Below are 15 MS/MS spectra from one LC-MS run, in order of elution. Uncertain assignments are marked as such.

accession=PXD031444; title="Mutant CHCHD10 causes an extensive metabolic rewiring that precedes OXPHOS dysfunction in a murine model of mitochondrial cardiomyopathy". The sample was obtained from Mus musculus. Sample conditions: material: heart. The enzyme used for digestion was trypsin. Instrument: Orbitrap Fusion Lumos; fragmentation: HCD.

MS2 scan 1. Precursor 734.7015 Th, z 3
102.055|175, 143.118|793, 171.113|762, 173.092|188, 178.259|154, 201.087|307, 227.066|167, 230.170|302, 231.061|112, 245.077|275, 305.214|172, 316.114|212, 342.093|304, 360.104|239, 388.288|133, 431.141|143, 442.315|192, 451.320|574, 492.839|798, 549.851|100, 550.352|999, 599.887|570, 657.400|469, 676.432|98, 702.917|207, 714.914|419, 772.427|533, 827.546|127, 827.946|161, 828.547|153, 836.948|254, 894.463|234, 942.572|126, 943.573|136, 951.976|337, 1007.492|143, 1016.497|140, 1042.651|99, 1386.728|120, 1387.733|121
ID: VAEDDEDDDVDTK(+304.21)K(+304.21)
Confidence: 99%
Calculated mass: 2201.0832 Da
Share of listed intensity explained: 84%
Cleavages seen: 12 of 13
Order not shown by the fragments: V1-A2
Peaks accounted for:
102.06,immonium E
143.12,a2
171.11,b2
173.09,int. AE-CO
201.09,int. AE
227.07,int. ED-H2O
231.06,int. DD
245.08,int. ED
305.21,tag ion
316.11,int. AED
342.09,int. EDD-H2O
360.10,int. EDD
431.14,int. AEDD
442.32,y2^2
451.32,y1
492.84,y3^2
550.35,y4^2
599.89,y5^2
657.40,y6^2
714.91,y7^2
772.43,y8^2
827.95,y9-H2O^2
836.95,y9^2
894.46,y10^2
951.98,y11^2
1007.49,y12-H2O^2
1016.50,y12^2

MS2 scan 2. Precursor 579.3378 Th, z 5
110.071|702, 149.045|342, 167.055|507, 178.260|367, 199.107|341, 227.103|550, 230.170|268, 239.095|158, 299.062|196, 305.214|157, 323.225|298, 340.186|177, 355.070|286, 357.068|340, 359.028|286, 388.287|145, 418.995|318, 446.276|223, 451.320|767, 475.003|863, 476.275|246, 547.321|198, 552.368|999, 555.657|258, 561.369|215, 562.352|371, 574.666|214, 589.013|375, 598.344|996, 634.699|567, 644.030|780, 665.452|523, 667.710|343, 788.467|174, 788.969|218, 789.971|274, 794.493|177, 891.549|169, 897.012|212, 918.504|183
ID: (+304.21)-NSQK(+304.21)VDRLDGAHAPELTK(+304.21) isolated at M+1
Confidence: 98%
Calculated mass: 2890.6446 Da
Share of listed intensity explained: 53%
Cleavages seen: 9 of 17
Taxon: Mus musculus
Order not shown by the fragments: N1-D9
Peaks accounted for:
110.07,immonium H
199.11,int. PE-CO
227.10,int. PE
305.21,tag ion
340.19,int. PEL
446.28,y5^2
451.32,y1
552.37,y2
555.66,b9^3
561.37,int. QK(+304.21)
574.67,b10^3
598.34,b11^3
644.03,b12^3
665.45,y3
667.71,b13^3
794.49,y4
891.55,y5
897.01,b11^2

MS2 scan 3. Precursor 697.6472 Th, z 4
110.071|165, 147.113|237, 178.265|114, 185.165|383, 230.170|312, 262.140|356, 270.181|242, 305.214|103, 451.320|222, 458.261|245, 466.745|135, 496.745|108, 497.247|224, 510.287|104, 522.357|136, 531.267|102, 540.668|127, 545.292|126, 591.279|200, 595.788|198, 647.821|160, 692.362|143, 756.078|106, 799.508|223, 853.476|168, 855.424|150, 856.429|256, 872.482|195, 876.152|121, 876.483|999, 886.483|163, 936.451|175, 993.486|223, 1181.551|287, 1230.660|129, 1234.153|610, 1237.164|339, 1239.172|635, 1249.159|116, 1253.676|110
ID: (+304.21)-K(+304.21)LAEK(+304.21)DEEMEQAK(+304.21) plus a sodium ion in place of a proton (+21.982 Da), site not determined
Confidence: 30%
Peaks accounted for:
305.21,tag ion
451.32,y1
522.36,y2
531.27,y6^2
595.79,y7^2
756.08,b11^3
799.51,b6^2

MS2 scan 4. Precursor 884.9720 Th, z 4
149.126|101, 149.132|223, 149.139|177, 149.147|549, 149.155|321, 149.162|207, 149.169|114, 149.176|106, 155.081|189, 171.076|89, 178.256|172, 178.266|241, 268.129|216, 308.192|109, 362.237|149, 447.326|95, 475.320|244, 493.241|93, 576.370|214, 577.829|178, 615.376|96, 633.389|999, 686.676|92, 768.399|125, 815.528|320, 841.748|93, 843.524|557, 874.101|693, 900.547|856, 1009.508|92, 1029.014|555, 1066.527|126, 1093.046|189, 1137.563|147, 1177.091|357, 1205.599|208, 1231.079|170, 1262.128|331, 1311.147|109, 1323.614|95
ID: (+304.21)-GLTGPIGPP(+15.99)GPAGANGEK(+304.21)GEVGPP(+15.99)GPSGSTGAR
Confidence: 25%
Peaks accounted for:
155.08,int. GP
171.08,int. P(+15.99)G
268.13,int. GPP(+15.99)
362.24,b1
447.33,a2
475.32,b2
493.24,int. PP(+15.99)GPAG
576.37,b3
615.38,b4-H2O
633.39,b4
815.53,a6
843.52,b6
900.55,b7
1029.01,y19-NH3^2
1093.05,y21-NH3^2
1137.56,y13-H2O
1177.09,y23-NH3^2
1205.60,y24-NH3^2
1262.13,y25-NH3^2

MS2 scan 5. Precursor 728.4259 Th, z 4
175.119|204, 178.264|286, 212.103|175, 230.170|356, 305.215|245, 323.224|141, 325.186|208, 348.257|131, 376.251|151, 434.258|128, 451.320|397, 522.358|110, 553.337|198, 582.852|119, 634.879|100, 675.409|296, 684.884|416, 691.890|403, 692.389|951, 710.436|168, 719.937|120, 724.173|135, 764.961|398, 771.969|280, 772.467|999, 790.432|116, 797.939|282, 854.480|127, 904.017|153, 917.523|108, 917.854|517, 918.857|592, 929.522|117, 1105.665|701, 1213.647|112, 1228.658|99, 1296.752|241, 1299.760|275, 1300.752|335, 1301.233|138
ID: (+304.21)-AASGTK(+304.21)ED(+14.02)PNLVPSISNK(+304.21)R
Confidence: 20%
Runners-up: (+304.21)-AASGTK(+304.21)E(+14.02)DPNLVPSISNK(+304.21)R (15%)
Too few site-determining ions to place the modification firmly.
Peaks accounted for (first sequence):
175.12,y1
305.22,tag ion
325.19,int. PNL
348.26,a1
376.25,b1
553.34,y7^2
691.89,b8^2
692.39,b5
724.17,precursor-NH3^4
764.96,y11^2
1105.67,y7

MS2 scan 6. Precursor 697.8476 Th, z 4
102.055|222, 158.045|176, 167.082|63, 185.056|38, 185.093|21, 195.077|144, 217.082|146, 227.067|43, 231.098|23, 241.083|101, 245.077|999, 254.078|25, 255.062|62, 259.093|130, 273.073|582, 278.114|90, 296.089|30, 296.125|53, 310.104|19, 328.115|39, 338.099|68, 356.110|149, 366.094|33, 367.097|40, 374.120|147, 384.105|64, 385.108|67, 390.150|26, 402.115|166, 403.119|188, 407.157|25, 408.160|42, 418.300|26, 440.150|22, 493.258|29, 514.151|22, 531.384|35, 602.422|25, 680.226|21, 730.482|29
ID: (+304.21)-ILAQM(+15.99)TGTEYMQDPDEEALRR isolated at M+1
Confidence: 35%
Runners-up: (+304.21)-ILAQMTGTEYM(+15.99)QDPDEEALRR isolated at M+1 (30%)
Too few site-determining ions to place the modification firmly.
Peaks accounted for (first sequence):
102.06,immonium E
418.30,b1
493.26,y8^2
531.38,b2
602.42,b3
730.48,b4

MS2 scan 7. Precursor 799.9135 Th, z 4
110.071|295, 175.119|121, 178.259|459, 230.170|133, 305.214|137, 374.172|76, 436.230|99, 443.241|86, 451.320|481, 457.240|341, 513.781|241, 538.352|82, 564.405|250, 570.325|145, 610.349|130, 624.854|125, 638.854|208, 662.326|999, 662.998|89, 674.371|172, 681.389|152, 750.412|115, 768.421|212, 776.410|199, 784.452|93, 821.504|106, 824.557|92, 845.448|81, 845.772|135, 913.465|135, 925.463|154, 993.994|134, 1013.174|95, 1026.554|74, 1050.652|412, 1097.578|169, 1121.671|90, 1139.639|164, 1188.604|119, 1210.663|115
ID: (+304.21)-GTFASLSELHC(+57.02)DK(+304.21)LH(+15.99)VDPENFR
Confidence: 35%
Peaks accounted for:
110.07,immonium H
175.12,y1
305.21,tag ion
436.23,y3
610.35,b3
662.33,y5
663.00,y13^3
674.37,b10^2
681.39,b4
750.41,b5-H2O
768.42,b5
845.45,y11^2
845.77,b17^3
925.46,y12^2
993.99,y13^2
1097.58,b8
1210.66,b9

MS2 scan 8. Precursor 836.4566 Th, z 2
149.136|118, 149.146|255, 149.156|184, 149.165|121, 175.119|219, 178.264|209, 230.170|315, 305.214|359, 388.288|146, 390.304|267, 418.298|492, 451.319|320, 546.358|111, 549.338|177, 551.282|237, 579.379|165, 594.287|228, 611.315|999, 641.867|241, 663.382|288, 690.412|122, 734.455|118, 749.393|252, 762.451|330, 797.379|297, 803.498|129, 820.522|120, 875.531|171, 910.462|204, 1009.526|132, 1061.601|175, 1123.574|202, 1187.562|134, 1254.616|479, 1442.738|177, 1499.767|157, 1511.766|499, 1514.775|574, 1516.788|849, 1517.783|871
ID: (+304.21)-IMNVIGEPID(-18.01)ER
Confidence: 50%
Runners-up: (+304.21)-IMNVIGEPIDE(-18.01)R (35%)
Too few site-determining ions to place the modification firmly.
Taxon: Mus musculus
Peaks accounted for (first sequence):
175.12,y1
305.21,tag ion
390.30,a1
418.30,b1
549.34,b2
594.29,y5-NH3
611.32,y5
663.38,b3
734.46,a4
762.45,b4
797.38,y7
875.53,b5
910.46,y8
1009.53,y9
1061.60,b7
1123.57,y10
1254.62,y11

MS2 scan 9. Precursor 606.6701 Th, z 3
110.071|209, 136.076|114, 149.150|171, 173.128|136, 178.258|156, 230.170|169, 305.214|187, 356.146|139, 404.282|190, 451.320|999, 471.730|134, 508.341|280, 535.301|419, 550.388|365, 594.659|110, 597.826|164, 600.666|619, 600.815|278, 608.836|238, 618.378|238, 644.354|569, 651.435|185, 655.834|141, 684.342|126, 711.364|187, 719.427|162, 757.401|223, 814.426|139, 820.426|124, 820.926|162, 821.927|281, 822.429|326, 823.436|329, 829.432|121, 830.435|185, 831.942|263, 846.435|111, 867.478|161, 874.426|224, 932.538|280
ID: (+304.21)-VVDALGNAIDGK(+304.21), carrying a calcium ion in place of two protons (+37.947 Da) at an undetermined site
Confidence: 30%
Peaks accounted for:
305.21,tag ion
404.28,b1
451.32,y1
471.73,y6-NH3^2
508.34,y2
600.67,precursor-H2O^3
600.82,y9^2
618.38,b3

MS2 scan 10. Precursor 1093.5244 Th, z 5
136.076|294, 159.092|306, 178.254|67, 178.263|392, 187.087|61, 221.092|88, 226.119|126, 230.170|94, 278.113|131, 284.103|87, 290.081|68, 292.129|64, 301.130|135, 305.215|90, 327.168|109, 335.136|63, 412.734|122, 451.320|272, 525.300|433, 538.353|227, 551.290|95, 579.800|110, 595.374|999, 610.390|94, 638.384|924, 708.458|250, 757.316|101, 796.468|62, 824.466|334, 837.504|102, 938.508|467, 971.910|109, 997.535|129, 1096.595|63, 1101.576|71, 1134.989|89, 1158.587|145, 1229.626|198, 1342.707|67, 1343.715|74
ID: (+304.21)-GYIWNYGAIPQTWEDPGHSDK(+304.21)HTGC(+57.02)C(+57.02)GDNDPIDVC(+57.02)EIGSK(+304.21) isolated at M+2
Confidence: 80%
Runners-up: (+304.21)-GYIWNYGAIPQTWEDPGHSDK(+304.21)HTGC(+57.02)C(+57.02)GDN(+0.98)DPIDVC(+57.02)EIGSK(+304.21) isolated at M+1 (5%)
Deamidation and a 13C precursor both add about 1 Da.
Taxon: Mus musculus
Peaks accounted for (first sequence):
136.08,immonium Y
159.09,immonium W
221.09,int. YG
226.12,int. PQ
278.11,int. NY
290.08,int. C(+57.02)E
292.13,int. YGA
301.13,int. WN
305.22,tag ion
327.17,int. PQT
335.14,int. NYG
451.32,y1
525.30,b2
538.35,y2
595.37,y3
610.39,a3
638.38,b3
708.46,y4
757.32,int. PQTWED
796.47,a4
824.47,b4
837.50,y5
938.51,b5
997.54,y6
1096.60,y7
1101.58,b6
1158.59,b7
1229.63,b8
1342.71,b9
1343.72,b9 isotope

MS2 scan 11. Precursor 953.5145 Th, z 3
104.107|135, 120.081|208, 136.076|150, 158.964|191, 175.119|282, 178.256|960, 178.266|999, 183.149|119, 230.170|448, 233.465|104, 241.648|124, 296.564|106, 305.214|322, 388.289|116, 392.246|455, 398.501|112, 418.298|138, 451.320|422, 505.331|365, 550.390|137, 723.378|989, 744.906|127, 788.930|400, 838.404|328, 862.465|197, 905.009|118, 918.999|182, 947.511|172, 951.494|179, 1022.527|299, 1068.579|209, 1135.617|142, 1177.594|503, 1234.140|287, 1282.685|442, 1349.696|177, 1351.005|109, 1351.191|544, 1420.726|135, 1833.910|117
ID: (+304.21)-SIPD(-18.01)GSEK(+304.21)GDFIALDLGGSSFR
Confidence: 10%
Runners-up: (+304.21)-SIPDGSEK(+304.21)GD(-18.01)FIALDLGGSSFR (10%); (+304.21)-SIPDGSE(-18.01)K(+304.21)GDFIALDLGGSSFR (10%); (+304.21)-SIPDGS(-18.01)EK(+304.21)GDFIALDLGGSSFR (5%)
Too few site-determining ions to place the modification firmly.
Peaks accounted for (first sequence):
120.08,immonium F
175.12,y1
305.21,tag ion
392.25,b1
505.33,b2
723.38,y7
788.93,b10^2
838.40,y8
862.47,b11^2
919.00,b12^2
947.51,precursor-H2O^3
951.49,y9
1022.53,y10
1068.58,b15^2
1135.62,y11
1177.59,y20^2
1234.14,y21^2
1282.69,y12

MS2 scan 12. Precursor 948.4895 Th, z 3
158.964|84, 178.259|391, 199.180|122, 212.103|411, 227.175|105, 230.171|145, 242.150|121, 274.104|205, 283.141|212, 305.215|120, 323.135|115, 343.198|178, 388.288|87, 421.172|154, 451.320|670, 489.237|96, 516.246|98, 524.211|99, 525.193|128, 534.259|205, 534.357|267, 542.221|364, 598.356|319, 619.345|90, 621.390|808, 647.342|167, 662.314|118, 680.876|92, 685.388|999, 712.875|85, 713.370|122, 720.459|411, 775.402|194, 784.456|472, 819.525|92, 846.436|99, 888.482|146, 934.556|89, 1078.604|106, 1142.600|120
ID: LISGEFIGALAMSEPNAGSDVVSM(+15.99)K(+304.21)
Confidence: 90%
Calculated mass: 2842.4417 Da
Share of listed intensity explained: 75%
Cleavages seen: 9 of 24
Taxon: Mus musculus
Order not shown by the fragments: S3-F6, I7-A9, L10-E14, P15-A17, G18-V21
Peaks accounted for:
199.18,a2
227.18,b2
242.15,int. IGA
274.10,int. SGE
283.14,int. PNA
305.22,tag ion
343.20,y3^2
421.17,int. SGEF
451.32,y1
534.36,y2-CH4SO
542.22,int. PNAGSD
598.36,y2
619.35,a6
621.39,y3-CH4SO
647.34,b6
680.88,y11-CH4SO^2
685.39,y3
712.88,y11^2
713.37,y11^2 isotope
720.46,y4-CH4SO
784.46,y4
819.53,y5-CH4SO
888.48,b9
934.56,y6-CH4SO
1078.60,y8-CH4SO
1142.60,y8

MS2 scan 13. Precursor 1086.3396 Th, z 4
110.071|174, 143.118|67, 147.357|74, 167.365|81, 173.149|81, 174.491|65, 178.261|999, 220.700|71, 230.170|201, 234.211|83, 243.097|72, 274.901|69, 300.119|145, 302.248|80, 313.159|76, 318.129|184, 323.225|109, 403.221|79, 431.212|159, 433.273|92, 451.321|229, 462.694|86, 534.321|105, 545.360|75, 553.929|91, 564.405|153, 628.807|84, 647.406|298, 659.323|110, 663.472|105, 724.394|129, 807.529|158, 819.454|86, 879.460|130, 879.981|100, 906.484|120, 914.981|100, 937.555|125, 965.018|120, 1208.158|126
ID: (+304.21)-QTIGN(+0.98)SC(+57.02)GTIGLIHAVANNQDK(+304.21)LEFEDGSVLK(+304.21)
Confidence: 85%
Calculated mass: 4341.3096 Da
Share of listed intensity explained: 34%
Cleavages seen: 12 of 31
Taxon: Mus musculus
Order not shown by the fragments: G4-N5, C7-H14, A17-D27, G28-S29
Peaks accounted for:
110.07,immonium H
433.27,b1
451.32,y1
534.32,b2
564.41,y2
647.41,b3
663.47,y3
807.53,y5
819.45,b5
879.46,b14^2
906.48,b6
914.98,b15^2
1208.16,y16^2

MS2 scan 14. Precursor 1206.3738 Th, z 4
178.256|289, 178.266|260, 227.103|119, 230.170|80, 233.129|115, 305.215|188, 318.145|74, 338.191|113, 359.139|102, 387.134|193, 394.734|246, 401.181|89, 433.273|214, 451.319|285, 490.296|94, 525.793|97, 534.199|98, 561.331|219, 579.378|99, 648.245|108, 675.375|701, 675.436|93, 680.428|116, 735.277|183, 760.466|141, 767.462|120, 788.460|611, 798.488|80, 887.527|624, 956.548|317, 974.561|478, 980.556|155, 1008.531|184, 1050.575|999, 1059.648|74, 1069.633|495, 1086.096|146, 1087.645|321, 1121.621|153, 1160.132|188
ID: (+304.21)-QGANIVSLPEC(+57.02)FNSPYGTTYFPDYAEK(+304.21)IPGESTQK(+304.21) isolated at M+1
Confidence: 85%
Calculated mass: 4820.4465 Da
Share of listed intensity explained: 81%
Cleavages seen: 15 of 34
Taxon: Mus musculus
Order not shown by the fragments: P9-F21, P22-E26, K27-I28, P29-E31
Peaks accounted for:
227.10,int. PE
305.22,tag ion
318.15,int. PYG
387.13,int. PEC(+57.02)
433.27,b1
451.32,y1
490.30,b2
525.79,y7^2
534.20,int. PEC(+57.02)F
561.33,b3
579.38,y2
648.25,int. PEC(+57.02)FN
675.38,b4
675.44,int. EK(+304.21)I
680.43,y3
735.28,int. PEC(+57.02)FNS
760.47,a5
767.46,y4
788.46,b5
798.49,y9^2
887.53,b6
956.55,b7-H2O
974.56,b7
1008.53,int. PDYAEK(+304.21)
1050.58,y7
1059.65,a8
1069.63,b8-H2O
1086.10,y14^2
1087.65,b8

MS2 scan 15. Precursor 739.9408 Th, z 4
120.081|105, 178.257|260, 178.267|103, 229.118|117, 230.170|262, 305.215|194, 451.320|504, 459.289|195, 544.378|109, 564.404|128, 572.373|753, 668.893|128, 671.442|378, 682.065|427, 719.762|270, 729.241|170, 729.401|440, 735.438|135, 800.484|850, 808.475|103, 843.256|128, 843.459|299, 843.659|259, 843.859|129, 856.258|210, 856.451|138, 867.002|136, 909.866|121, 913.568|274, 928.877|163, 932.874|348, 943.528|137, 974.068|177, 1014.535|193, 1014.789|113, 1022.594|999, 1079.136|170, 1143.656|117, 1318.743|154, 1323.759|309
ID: (+304.21)-PGIVELPTLEELK(+304.21)VEEVK(+304.21), carrying a sodium ion in place of a proton (+21.982 Da) at an undetermined site
Confidence: 90%
Taxon: Mus musculus
Peaks accounted for:
229.12,int. VE
305.22,tag ion
451.32,y1
459.29,b2
544.38,a3
572.37,b3
671.44,b4
682.07,y12^3
719.76,y13^3
735.44,precursor-H2O^4
800.48,b5
808.48,y4
867.00,y9^2
913.57,b6
974.07,y11^2
1022.59,y12^2
1079.14,y13^2
1143.66,y14^2